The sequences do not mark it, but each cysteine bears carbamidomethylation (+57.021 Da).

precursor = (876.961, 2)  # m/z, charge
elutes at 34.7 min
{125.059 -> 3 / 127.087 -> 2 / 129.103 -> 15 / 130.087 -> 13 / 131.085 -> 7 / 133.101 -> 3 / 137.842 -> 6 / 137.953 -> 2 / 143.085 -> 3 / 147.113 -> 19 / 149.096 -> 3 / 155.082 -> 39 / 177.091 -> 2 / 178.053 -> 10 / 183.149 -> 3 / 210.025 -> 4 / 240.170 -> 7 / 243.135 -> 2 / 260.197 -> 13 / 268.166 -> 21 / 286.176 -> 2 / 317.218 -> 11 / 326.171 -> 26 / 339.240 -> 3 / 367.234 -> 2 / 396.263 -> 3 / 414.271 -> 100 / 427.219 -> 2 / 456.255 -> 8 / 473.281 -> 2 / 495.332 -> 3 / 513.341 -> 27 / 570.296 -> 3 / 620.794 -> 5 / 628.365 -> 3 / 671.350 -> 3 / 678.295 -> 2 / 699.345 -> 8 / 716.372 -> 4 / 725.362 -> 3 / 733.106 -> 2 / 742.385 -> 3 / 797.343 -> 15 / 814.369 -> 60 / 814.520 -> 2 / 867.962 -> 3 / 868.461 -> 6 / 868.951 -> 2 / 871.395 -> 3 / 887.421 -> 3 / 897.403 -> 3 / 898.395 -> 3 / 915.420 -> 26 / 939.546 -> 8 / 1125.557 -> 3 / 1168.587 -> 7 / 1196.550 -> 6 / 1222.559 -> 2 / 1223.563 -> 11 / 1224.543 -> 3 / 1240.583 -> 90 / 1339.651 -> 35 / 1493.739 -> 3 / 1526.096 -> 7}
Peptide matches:
1) RGLENEDTPLDVPGLK [near certain, 99%]
Elemental formula: C75H125N21O27
Matched intensity: 85%
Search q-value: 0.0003
Protein: Nuclear pore complex protein DDB_G0274915 (DDB_G0274915, Q555D2)
Species: Dictyostelium discoideum
Measured neutral mass: 1751.907 Da
Fragment ions:
  147.113 y1
  260.197 y2
  317.218 y3
  414.271 y4
  513.341 y5
  628.365 y6
  939.546 y9
  456.255 b4
  570.296 b5
  699.345 b6
  814.369 b7
  915.420 b8
  1125.557 b10
  1240.583 b11
  620.794 b11^2
  1339.651 b12
  1493.739 b14
  129.103 y1-H2O
  130.087 y1-NH3
  396.263 y4-H2O
  797.343 b7-NH3
  897.403 b8-H2O
  898.395 b8-NH3
  1222.559 b11-H2O
  1223.563 b11-NH3
  671.350 a6
  887.421 a8
  867.962 precursor-H2O^2
  868.461 precursor-NH3^2
  127.087 internal PG-CO
  155.082 internal PG
  243.135 internal LE
  268.166 internal PGL
  326.171 internal PLD
  367.234 internal VPGL
  427.219 internal DTPL

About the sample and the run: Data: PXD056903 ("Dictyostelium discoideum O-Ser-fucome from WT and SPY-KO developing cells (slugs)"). Sample species: Dictyostelium discoideum. Sample conditions: strain: AX3; genotype: wild type; treatment: immunoprecipitation with anti-O-Ser-fucose antibody; extract: anti-FOS immunoprecipitate. Protease used: trypsin. Recorded with HCD fragmentation (instrument: Q Exactive Plus).